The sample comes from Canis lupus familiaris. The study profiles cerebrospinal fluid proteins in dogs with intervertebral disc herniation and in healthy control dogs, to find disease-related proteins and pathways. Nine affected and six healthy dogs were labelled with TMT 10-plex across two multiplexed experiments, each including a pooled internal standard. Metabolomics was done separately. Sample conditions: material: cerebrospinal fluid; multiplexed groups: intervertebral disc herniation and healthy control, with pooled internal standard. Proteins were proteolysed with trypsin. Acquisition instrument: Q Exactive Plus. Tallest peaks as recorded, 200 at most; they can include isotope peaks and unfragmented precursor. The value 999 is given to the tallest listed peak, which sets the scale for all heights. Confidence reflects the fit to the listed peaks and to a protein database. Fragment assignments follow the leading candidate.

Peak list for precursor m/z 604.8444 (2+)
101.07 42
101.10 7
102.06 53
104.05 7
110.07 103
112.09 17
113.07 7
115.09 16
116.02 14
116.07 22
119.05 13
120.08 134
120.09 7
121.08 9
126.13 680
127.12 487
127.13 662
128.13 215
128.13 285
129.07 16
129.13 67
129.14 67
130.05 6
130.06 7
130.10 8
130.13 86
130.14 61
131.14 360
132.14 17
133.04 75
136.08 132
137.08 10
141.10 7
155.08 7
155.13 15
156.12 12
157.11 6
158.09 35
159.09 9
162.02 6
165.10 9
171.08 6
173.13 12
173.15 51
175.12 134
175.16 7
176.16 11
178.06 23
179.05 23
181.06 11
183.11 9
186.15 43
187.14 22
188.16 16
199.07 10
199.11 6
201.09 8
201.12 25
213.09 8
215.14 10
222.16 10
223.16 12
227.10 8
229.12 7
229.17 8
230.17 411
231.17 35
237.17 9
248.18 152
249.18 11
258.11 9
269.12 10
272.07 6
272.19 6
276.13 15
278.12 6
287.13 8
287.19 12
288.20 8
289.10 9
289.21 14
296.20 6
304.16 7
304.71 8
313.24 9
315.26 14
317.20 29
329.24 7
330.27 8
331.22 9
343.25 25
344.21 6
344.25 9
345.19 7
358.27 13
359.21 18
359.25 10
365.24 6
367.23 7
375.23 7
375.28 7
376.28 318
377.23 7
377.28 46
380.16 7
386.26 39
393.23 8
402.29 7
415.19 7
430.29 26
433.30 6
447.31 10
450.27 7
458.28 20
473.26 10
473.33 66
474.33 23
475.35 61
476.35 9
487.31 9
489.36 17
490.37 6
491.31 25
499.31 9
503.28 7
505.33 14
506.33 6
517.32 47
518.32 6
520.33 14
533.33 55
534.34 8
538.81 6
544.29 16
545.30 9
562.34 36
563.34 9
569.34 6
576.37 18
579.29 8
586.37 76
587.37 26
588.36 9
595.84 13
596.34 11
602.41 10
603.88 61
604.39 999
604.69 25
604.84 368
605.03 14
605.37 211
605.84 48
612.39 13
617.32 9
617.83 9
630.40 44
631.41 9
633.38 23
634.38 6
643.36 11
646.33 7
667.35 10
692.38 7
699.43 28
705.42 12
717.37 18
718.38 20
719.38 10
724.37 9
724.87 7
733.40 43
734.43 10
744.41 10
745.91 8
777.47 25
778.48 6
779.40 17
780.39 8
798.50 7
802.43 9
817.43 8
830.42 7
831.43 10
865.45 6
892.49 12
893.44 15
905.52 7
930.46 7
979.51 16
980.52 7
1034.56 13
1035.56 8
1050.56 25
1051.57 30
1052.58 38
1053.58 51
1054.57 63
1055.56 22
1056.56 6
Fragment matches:
| m/z | ion |
|---|---|
| 126.13 | reporter |
| 127.13 | reporter |
| 127.12 | reporter |
| 230.17 | intact tag |
| 604.84 | parent++ |
| 131.14 | reporter |
| 128.13 | reporter |
| 128.13 | reporter |
| 120.08 | F immonium |
| 175.12 | y1 |
| 130.13 | reporter |
| 129.14 | reporter |
| 129.13 | reporter |
| 130.14 | reporter |
| 102.06 | E immonium |
| 517.32 | b3 |
| 630.40 | b4 |
| 101.07 | Q immonium |
| 231.17 | intact tag 13C |
| 158.09 | y1-NH3 |
| 317.20 | b1 |
| 430.29 | b2 |
| 777.47 | b5 |
| 779.40 | y6 |
| 132.14 | reporter 13C |
| 112.09 | R-NH3 immonium |
| 289.21 | a1 |
| 1034.56 | b7 |
| 595.84 | parent-H2O++ |
| 612.39 | b4-H2O |
| 892.49 | y7 |
| 596.34 | parent-H2O++ 13C |
| 602.41 | a4 |
| 121.08 | F immonium 13C |
| 499.31 | b3-H2O |
| 631.41 | b4 13C |
| 579.29 | y4 |
| 287.13 | y2-NH3 |
| 1035.56 | b7 13C |
| 905.52 | b6 |
| 415.19 | y3-NH3 |
| 692.38 | y5 |
| 402.29 | a2 |
| 304.16 | y2 |
| 157.11 | y1-H2O |
| 518.32 | b3 13C |
| 778.48 | b5 13C |
Assignment: [TMT6plex]-SISIFQER
Probability correct: 0.98
Next best: none
Modified residues: a TMT 6/10/11-plex tag on the N-terminus
Monoisotopic mass: 1207.6764 Da
Precursor mass error: -1.8 ppm
Intensity explained: 52%
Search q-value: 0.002
Observed mass: 1207.674 Da
Residues the ladder does not order: none